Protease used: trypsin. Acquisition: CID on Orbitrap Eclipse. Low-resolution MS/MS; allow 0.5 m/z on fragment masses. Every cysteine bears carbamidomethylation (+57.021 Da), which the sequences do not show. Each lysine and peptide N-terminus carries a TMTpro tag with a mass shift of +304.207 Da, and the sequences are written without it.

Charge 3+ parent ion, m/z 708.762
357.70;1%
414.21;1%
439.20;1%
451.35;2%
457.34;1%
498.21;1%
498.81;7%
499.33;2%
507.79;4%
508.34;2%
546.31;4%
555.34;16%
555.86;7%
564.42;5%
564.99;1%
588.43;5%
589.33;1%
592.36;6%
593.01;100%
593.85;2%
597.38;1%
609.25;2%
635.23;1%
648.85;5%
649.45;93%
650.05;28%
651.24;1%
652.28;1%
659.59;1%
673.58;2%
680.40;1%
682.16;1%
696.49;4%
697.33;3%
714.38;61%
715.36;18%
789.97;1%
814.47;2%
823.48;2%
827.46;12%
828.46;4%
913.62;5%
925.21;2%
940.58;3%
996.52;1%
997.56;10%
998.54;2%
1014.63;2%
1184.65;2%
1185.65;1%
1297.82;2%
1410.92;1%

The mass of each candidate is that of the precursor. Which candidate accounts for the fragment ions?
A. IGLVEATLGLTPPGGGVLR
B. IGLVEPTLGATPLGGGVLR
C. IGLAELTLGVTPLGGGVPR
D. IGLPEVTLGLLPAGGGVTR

D, sequence IGLPEVTLGLLPAGGGVTR.

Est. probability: 99%
Assignments: 593.01 [b9++], 649.45 [b10++], 714.38 [y8+], 715.36 [y8+ isotope], 827.46 [y9+], 997.56 [y11+], 555.86 [y12++], 913.62 [b6+], 588.43 [b3+], 564.42 [b8++], 546.31 [y6+], 828.46 [y9+ isotope], 507.79 [b7++], 940.58 [y10+], 499.33 [y11++], 925.21 [b17++], 814.47 [b5+], 998.54 [y11+ isotope], 1297.82 [b10+], 1014.63 [b7+], 589.33 [b3+ isotope], 1410.92 [b11+]